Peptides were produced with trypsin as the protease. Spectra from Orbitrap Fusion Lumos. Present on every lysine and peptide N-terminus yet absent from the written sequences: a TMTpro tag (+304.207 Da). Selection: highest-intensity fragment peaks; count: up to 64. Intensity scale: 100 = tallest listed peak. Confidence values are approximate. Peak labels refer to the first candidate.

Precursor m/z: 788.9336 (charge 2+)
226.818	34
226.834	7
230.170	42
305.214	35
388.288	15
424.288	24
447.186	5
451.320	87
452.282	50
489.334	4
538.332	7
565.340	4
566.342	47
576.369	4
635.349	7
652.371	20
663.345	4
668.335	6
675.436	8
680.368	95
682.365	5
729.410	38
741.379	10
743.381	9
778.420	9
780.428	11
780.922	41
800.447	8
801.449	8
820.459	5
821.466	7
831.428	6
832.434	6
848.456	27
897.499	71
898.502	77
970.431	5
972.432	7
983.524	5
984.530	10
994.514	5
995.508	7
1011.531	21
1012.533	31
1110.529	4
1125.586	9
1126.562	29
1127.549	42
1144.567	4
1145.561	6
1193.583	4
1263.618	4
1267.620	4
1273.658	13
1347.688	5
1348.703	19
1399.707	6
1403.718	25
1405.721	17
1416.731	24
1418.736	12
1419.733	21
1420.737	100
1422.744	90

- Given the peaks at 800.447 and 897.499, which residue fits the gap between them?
  With a residue mass of 97.053, proline (P) matches the gap of 97.052.

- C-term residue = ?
  Lysine [K].

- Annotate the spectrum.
  451.32 (y1), 566.34 (y2), 729.41 (y3), 800.45 (y4), 897.50 (y5), 1125.59 (y7), 452.28 (b1), 680.37 (b3), 848.46 (b5), 663.35 (b3-NH3), 831.43 (b5-NH3), 424.29 (a1), 538.33 (a2), 652.37 (a3), 820.46 (a5), 780.43 (p-NH3²⁺), 447.19 (int(PAYD)), 305.21 (cleaved tag), 801.45 (y4 isotope), 898.50 (y5 isotope)

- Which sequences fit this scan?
  FNNPAYDK - 99%

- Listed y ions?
  y1, y2, y3, y4, y5 and y7.

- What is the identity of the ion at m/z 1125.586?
  m/z 1125.586: y7, the last 7 residues (NNPAYDK), charge 1+.

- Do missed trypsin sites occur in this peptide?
  No.